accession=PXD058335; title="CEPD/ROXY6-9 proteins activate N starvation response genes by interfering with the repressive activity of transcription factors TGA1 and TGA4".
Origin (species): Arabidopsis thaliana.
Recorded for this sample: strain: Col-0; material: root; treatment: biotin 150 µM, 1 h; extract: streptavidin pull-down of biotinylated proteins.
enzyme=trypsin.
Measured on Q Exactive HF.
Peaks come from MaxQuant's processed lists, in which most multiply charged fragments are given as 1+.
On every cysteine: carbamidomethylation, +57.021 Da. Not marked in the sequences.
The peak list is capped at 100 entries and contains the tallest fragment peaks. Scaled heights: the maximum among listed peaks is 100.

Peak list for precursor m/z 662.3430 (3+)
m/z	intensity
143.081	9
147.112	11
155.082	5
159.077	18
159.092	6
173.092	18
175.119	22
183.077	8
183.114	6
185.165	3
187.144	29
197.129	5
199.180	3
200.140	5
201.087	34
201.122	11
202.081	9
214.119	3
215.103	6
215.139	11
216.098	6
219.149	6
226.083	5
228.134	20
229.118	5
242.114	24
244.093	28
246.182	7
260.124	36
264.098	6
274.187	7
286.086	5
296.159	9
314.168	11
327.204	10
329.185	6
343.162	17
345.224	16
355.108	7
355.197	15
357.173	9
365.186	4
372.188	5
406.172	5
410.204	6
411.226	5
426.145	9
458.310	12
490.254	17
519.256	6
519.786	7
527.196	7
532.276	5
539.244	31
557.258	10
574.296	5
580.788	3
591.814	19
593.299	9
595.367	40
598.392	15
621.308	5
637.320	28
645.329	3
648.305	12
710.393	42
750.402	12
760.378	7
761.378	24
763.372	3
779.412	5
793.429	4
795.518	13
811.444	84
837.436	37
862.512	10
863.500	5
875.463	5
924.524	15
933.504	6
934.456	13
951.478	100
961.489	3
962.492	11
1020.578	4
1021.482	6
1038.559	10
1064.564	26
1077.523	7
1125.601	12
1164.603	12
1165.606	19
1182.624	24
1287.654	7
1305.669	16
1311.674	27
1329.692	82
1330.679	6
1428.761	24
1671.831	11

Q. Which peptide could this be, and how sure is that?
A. EALNEVFGSNITN(+0.98)HLAVR (0.99)

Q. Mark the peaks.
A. 173.092 -> a2, 175.119 -> y1, 183.077 -> b2-H2O, 187.144 -> int IT-CO, 197.129 -> int IT-H2O, 200.140 -> int LN-CO, 201.087 -> b2, 201.122 -> int EV-CO, 202.081 -> int SN, 215.139 -> int IT, 216.098 -> int NE-CO, 226.083 -> int NE-H2O, 228.134 -> int LN, 229.118 -> int EV, 244.093 -> int NE, 274.187 -> y2, 296.159 -> b3-H2O, 314.168 -> b3, 343.162 -> int NEV, 345.224 -> y3, 372.188 -> int GSNI, 406.172 -> int FGSN, 410.204 -> b4-H2O, 458.310 -> y4, 519.786 -> y9^2, 539.244 -> b5-H2O, 557.258 -> b5, 591.814 -> y11^2, 595.367 -> y5, 710.393 -> y6, 779.412 -> y14^2, 793.429 -> y7-H2O, 811.444 -> y7, 924.524 -> y8, 1038.559 -> y9, 1125.601 -> y10, 1164.603 -> y11-H2O, 1165.606 -> y11-NH3, 1182.624 -> y11, 1311.674 -> y12-H2O, 1329.692 -> y12, 1428.761 -> y13, 1671.831 -> y15

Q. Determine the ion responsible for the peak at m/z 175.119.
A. m/z 175.119 = y1; the last residue (R), charge 1+.

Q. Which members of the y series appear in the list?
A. y1, y2, y3, y4, y5, y6, y7, y8, y9, y10, y11, y12, y13, y14 and y15.